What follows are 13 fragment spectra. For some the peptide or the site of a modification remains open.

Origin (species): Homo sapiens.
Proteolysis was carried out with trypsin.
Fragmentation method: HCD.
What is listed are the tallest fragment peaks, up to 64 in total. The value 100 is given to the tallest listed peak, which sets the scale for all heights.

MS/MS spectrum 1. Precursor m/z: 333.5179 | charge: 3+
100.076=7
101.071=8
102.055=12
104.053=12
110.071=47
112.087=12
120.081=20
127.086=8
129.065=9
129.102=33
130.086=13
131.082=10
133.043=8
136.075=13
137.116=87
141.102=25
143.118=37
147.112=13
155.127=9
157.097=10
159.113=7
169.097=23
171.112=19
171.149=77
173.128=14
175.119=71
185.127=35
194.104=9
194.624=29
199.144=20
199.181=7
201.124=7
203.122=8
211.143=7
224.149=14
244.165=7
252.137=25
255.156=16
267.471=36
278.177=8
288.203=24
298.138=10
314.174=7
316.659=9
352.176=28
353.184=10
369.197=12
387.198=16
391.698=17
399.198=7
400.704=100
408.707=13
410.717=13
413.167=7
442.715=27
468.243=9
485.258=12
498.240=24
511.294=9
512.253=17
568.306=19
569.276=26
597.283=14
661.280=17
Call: VVPAEDGRR
P(correct): 90%
Calculated monoisotopic mass: 997.5305 Da; Measured neutral mass: 997.532 Da
Identified fragments:
102.055 → Imm-E
112.087 → Imm-R-NH3
171.149 → a2
175.119 → y1
194.624 → y3++
199.144 → b2
252.137 → y4++
267.471 → y7+++
298.138 → int PAE
316.659 → y5++
352.176 → y6++
391.698 → y7-H2O++
400.704 → y7++
413.167 → int PAED
485.258 → y4-H2O

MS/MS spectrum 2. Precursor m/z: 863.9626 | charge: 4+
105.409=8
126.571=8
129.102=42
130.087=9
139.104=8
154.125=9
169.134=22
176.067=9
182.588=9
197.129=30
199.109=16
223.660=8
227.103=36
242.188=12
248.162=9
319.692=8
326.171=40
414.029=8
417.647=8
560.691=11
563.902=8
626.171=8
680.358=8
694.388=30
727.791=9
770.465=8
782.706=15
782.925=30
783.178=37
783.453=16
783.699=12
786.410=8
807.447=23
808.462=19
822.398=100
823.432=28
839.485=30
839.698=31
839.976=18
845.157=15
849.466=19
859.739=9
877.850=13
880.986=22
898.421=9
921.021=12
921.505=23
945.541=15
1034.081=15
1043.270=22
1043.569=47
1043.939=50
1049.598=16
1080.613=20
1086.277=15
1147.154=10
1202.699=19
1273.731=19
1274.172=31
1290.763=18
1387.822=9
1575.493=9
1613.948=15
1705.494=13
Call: VPEPGSIKVPDQGFIKFPEPGAIKVPEQGYTK
P(correct): 90%
Calculated monoisotopic mass: 3451.8391 Da; Organism: Homo sapiens; Measured neutral mass: 3451.821 Da
Identified fragments:
129.102 → y1-H2O
130.087 → y1-NH3
169.134 → a2
197.129 → b2
248.162 → y2
326.171 → b3
680.358 → b7
694.388 → y13++
782.925 → b15++
808.462 → b8
822.398 → y7

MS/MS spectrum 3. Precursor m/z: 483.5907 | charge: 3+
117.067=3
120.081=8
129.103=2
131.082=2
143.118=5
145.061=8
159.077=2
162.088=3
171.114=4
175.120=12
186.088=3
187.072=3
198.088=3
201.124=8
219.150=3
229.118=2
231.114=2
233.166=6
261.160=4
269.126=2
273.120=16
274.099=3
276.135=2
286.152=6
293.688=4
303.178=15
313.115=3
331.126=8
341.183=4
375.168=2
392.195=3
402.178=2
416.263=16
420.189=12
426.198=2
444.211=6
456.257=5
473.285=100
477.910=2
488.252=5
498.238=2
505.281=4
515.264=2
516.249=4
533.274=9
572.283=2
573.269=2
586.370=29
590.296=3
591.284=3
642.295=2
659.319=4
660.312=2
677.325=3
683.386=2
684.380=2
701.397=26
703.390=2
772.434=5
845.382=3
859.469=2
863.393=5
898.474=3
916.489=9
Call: SGQFLGSADLGLQR
P(correct): 99%
Calculated monoisotopic mass: 1447.7419 Da; Organism: Homo sapiens; Measured neutral mass: 1447.750 Da
Identified fragments:
117.067 → a2
120.081 → Imm-F
131.082 → int SA-CO
143.118 → int LG-CO
145.061 → b2
159.077 → int SA
171.114 → int LG
175.120 → y1
186.088 → int GQ
187.072 → int AD
201.124 → int DL-CO
229.118 → int DL
233.166 → int FL-CO
261.160 → int FL
273.120 → b3
276.135 → int QF
286.152 → y2-NH3
293.688 → y5++
303.178 → y2
331.126 → int GSAD
392.195 → a4
402.178 → b4-H2O
416.263 → y3
420.189 → b4
456.257 → y4-NH3
473.285 → y4
477.910 → precursor-NH3+++
505.281 → a5
515.264 → b5-H2O
516.249 → b5-NH3
533.274 → b5
572.283 → b6-H2O
573.269 → b6-NH3
586.370 → y5
590.296 → b6
659.319 → b7-H2O
677.325 → b7
683.386 → y6-H2O
701.397 → y6
772.434 → y7
845.382 → b9-H2O
859.469 → y8
863.393 → b9
898.474 → y9-H2O
916.489 → y9

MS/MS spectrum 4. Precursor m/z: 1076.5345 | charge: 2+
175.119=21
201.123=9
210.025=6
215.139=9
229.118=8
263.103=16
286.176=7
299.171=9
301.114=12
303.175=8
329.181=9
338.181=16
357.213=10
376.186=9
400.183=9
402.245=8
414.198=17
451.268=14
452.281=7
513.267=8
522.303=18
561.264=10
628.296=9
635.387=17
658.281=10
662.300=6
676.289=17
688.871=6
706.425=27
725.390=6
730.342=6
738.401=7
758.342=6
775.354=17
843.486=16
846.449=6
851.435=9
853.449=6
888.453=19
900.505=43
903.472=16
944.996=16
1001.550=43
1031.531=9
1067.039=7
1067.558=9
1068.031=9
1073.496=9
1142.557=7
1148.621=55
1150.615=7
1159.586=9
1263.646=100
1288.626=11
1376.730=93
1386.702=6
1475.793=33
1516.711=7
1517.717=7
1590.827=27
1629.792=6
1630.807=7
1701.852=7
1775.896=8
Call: FDLGQDVIDFTGHALALYR isolated at M+1
P(correct): 90%
Calculated monoisotopic mass: 2150.0797 Da; Measured neutral mass: 2151.054 Da (M+1 peak)
Identified fragments:
175.119 → y1
201.123 → int DL-CO
229.118 → int DL
263.103 → b2
299.171 → int LGQ
301.114 → int GQD
338.181 → y2
376.186 → b3
400.183 → int GQDV
414.198 → int DLGQ
451.268 → y3
522.303 → y4
561.264 → b5
635.387 → y5
658.281 → b6-H2O
676.289 → b6
688.871 → y12++
706.425 → y6
738.401 → y13++
758.342 → b7-NH3
775.354 → b7
843.486 → y7
851.435 → y15-NH3++
888.453 → b8
900.505 → y8
944.996 → y17++
1001.550 → y9
1067.039 → precursor-H2O++
1148.621 → y10
1263.646 → y11
1376.730 → y12
1475.793 → y13
1516.711 → b14
1517.717 → b14 M+1
1590.827 → y14
1629.792 → b15
1630.807 → b15 M+1
1701.852 → y15-NH3
1775.896 → y16

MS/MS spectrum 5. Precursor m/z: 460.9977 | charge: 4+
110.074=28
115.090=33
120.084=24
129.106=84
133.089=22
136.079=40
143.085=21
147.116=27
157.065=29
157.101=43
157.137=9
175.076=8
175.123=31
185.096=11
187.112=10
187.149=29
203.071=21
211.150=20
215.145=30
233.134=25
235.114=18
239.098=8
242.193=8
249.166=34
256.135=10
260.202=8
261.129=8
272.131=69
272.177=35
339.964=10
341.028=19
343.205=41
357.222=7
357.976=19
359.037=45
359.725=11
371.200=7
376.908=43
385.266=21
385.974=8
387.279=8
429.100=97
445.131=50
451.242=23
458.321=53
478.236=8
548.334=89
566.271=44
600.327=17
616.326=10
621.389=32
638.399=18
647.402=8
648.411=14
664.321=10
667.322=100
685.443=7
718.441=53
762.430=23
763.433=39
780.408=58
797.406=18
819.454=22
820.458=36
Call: [+43.0058]-VFEKYGRVGDVYIPR
P(correct): 50%
Also possible: something unlisted [50%]
Measured neutral mass: 1839.962 Da
Identified fragments:
120.084 → Imm-F
272.177 → y2
451.242 → y8-NH3++

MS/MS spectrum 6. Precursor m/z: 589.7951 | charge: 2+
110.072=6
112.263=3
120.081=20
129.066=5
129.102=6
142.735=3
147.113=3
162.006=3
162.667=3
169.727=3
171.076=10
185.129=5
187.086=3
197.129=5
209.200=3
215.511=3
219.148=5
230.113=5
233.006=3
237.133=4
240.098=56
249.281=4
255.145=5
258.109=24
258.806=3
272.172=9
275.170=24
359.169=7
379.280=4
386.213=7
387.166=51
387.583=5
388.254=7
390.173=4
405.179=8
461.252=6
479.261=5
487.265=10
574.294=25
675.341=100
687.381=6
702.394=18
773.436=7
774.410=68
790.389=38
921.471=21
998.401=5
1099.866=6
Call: [+42.0106]-GASFVTSTNPR
P(correct): 99%
Calculated monoisotopic mass: 1177.5728 Da; Organism: Homo sapiens; Measured neutral mass: 1177.576 Da
Identified fragments:
120.081 → Imm-F
171.076 → b2
230.113 → a3
240.098 → b3-H2O
255.145 → y2-NH3
258.109 → b3
272.172 → y2
386.213 → y3
387.166 → b4-H2O
405.179 → b4
487.265 → y4
574.294 → y5
675.341 → y6
774.410 → y7
921.471 → y8

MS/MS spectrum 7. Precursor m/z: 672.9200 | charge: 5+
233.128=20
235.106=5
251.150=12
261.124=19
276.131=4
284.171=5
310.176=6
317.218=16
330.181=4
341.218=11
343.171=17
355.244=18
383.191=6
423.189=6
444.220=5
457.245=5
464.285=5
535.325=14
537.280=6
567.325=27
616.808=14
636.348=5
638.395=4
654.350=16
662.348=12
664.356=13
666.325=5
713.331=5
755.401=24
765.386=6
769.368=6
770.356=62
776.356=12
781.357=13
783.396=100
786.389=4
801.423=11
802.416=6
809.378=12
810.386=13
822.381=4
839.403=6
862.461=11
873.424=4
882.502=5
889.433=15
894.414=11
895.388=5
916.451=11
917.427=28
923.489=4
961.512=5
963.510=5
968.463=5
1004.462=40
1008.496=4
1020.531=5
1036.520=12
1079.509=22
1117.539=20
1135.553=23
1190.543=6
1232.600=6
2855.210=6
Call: VVRPDSELGERPPEDN[+0.9840]QSFQYDHEAFLGK
P(correct): 35%
Also possible: VVRPDSELGERPPEDNQSFQ[+0.9840]YDHEAFLGK [25%]; VVRPDSELGERPPEDNQ[+0.9840]SFQYDHEAFLGK [25%]; something unlisted [15%]
Organism: Homo sapiens; Measured neutral mass: 3359.564 Da
Identified fragments, assuming the first:
284.171 → b5++
317.218 → y3
343.171 → int GER
355.244 → b3
383.191 → b7-H2O++
464.285 → y4
535.325 → y5
567.325 → b5
636.348 → b6-H2O
654.350 → b6
664.356 → y6
755.401 → a7
765.386 → b7-H2O
776.356 → y13-H2O++
783.396 → b7
801.423 → y7
822.381 → y21+++
916.451 → y8
1079.509 → y9
1190.543 → y10-NH3

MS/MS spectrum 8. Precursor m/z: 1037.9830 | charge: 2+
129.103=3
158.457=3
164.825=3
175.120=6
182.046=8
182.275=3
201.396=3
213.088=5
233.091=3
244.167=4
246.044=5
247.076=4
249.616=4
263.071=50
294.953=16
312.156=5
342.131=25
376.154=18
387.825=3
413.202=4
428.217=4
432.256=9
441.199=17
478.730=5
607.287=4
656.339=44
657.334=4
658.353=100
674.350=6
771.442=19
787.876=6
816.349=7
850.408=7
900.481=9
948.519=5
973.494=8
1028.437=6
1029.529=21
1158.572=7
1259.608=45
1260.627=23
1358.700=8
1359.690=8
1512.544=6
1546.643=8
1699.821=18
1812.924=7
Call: DM[+15.9949]LPDEVTEEELPEGTVR
P(correct): 99%
Calculated monoisotopic mass: 2073.9412 Da; Organism: Homo sapiens; Measured neutral mass: 2073.951 Da
Identified fragments:
175.120 → y1
213.088 → int PD
263.071 → b2
312.156 → b3-CH4SO
342.131 → int PDE
376.154 → b3
432.256 → y4
441.199 → int PDEV
658.353 → y6
771.442 → y7
816.349 → b7
850.408 → y15++
900.481 → y8
1028.437 → b9-H2O
1029.529 → y9
1158.572 → y10
1259.608 → y11
1358.700 → y12
1699.821 → y15

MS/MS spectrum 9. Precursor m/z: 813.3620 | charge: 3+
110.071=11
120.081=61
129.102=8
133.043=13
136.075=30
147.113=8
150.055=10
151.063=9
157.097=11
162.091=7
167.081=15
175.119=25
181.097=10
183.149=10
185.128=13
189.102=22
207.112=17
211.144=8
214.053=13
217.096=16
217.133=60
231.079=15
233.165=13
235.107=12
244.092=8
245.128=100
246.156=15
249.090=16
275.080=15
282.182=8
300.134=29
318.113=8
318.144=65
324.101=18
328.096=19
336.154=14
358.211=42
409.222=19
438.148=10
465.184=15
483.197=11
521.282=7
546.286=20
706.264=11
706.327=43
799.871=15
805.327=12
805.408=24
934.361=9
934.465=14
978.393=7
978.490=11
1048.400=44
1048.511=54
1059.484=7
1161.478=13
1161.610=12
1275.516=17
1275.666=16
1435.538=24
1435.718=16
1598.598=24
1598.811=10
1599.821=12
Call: FSTM[+15.9949]PFIYC[+57.0215]NINEVC[+57.0215]HYAR
P(correct): 90%
Calculated monoisotopic mass: 2437.0653 Da; Organism: Homo sapiens; Measured neutral mass: 2437.064 Da
Identified fragments:
110.071 → Imm-H
120.081 → Imm-F
133.043 → Imm-C(cam)
136.075 → Imm-Y
175.119 → y1
207.112 → a2
217.096 → b2-H2O
235.107 → b2
246.156 → y2
318.144 → b3-H2O
336.154 → b3
358.211 → int PFI
409.222 → y3
465.184 → b4-H2O
483.197 → b4
546.286 → y4

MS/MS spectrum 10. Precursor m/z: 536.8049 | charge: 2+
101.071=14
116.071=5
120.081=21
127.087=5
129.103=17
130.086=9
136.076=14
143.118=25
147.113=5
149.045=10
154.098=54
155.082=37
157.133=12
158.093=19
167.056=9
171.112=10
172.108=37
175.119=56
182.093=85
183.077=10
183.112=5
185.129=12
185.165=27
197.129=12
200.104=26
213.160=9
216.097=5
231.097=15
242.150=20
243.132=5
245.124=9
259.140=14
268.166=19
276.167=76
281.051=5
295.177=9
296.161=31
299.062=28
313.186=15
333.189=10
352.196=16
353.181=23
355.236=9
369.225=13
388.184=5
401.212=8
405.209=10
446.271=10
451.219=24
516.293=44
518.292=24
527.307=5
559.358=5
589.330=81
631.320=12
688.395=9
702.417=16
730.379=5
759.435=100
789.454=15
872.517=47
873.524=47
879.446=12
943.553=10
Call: QAIGIALETR isolated at M+1
P(correct): 90%
Calculated monoisotopic mass: 1070.6084 Da; Organism: Homo sapiens; Measured neutral mass: 1071.595 Da (M+1 peak)
Identified fragments:
101.071 → a1
143.118 → int IG-CO
157.133 → int AI-CO
158.093 → y1-NH3
171.112 → int IG
172.108 → a2
175.119 → y1
182.093 → b2-H2O
183.077 → b2-NH3
185.129 → int AI
200.104 → b2
231.097 → int ET
242.150 → int AIG
243.132 → int LE
259.140 → y2-NH3
276.167 → y2
295.177 → b3-H2O
296.161 → b3-NH3
313.186 → b3
352.196 → b4-H2O
353.181 → b4-NH3
355.236 → int AIGI
388.184 → y3-NH3
405.209 → y3
518.292 → y4
527.307 → precursor-H2O++
589.330 → y5
702.417 → y6
759.435 → y7
872.517 → y8
873.524 → y8 M+1
943.553 → y9

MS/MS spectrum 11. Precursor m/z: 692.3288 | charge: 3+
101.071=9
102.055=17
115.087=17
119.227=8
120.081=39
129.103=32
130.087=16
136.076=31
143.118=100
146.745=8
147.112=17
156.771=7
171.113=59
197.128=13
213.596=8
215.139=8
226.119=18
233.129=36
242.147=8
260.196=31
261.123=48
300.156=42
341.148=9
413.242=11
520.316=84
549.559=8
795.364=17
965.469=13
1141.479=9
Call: GLELQPQDNN[+0.9840]GLC[+57.0215]DPYIK
P(correct): 60%
Also possible: GLELQPQ[+0.9840]DNNGLC[+57.0215]DPYIK [10%]; GLELQPQDN[+0.9840]NGLC[+57.0215]DPYIK [10%]; GLELQ[+0.9840]PQDNNGLC[+57.0215]DPYIK [10%]
Organism: Homo sapiens; Measured neutral mass: 2073.965 Da
Identified fragments, assuming the first:
101.071 → Imm-Q
102.055 → Imm-E
129.103 → y1-H2O
130.087 → y1-NH3
136.076 → Imm-Y
143.118 → a2
147.112 → y1
171.113 → b2
226.119 → int QP
233.129 → int PY-CO
260.196 → y2
261.123 → int PY
300.156 → b3
341.148 → int PQD
413.242 → b4
520.316 → y4
795.364 → y6
965.469 → y8

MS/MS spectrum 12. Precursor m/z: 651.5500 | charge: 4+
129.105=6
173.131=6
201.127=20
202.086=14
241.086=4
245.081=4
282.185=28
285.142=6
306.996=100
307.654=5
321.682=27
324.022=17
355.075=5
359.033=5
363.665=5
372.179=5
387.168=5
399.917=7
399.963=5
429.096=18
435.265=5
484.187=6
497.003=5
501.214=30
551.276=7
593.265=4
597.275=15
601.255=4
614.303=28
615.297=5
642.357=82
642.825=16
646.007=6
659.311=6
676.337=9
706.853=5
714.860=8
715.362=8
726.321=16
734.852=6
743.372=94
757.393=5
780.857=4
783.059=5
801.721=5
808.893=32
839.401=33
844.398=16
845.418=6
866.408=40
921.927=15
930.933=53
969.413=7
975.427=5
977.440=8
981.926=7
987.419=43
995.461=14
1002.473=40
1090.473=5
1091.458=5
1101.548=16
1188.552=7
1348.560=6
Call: NSGQNLEEDMGQSEQKADPPATEK
P(correct): 90%
Calculated monoisotopic mass: 2602.1453 Da; Organism: Homo sapiens; Measured neutral mass: 2602.171 Da
Identified fragments:
129.105 → y1-H2O
202.086 → b2
245.081 → int ED
321.682 → y6++
387.168 → b4
484.187 → b5-NH3
501.214 → b5
597.275 → b6-NH3
614.303 → b6
642.357 → y6
714.860 → y13++
715.362 → y13++ M+1
726.321 → b7-NH3
734.852 → y14-NH3++
743.372 → y14++
757.393 → y7
808.893 → y15++
866.408 → y16++
921.927 → y17-H2O++
930.933 → y17++
969.413 → b9-H2O
987.419 → b9
995.461 → y18++

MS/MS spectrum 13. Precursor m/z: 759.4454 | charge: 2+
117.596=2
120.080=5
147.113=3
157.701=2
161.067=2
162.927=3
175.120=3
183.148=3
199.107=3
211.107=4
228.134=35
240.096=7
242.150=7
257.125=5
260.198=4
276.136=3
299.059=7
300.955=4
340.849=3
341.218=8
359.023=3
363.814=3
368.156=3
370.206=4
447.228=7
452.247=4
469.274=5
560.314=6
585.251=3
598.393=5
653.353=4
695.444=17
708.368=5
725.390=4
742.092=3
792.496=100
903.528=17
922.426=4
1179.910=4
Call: INLQQQPPPLQIK isolated at M+1
P(correct): 90%
Calculated monoisotopic mass: 1515.8773 Da; Organism: Homo sapiens; Measured neutral mass: 1516.876 Da (M+1 peak)
Identified fragments:
147.113 → y1
211.107 → b2-NH3
228.134 → b2
242.150 → int LQ
257.125 → int QQ
260.198 → y2
341.218 → b3
370.206 → int LQQ
452.247 → b4-NH3
469.274 → b4
598.393 → y5
695.444 → y6
708.368 → b6-NH3
725.390 → b6
792.496 → y7
903.528 → y8-NH3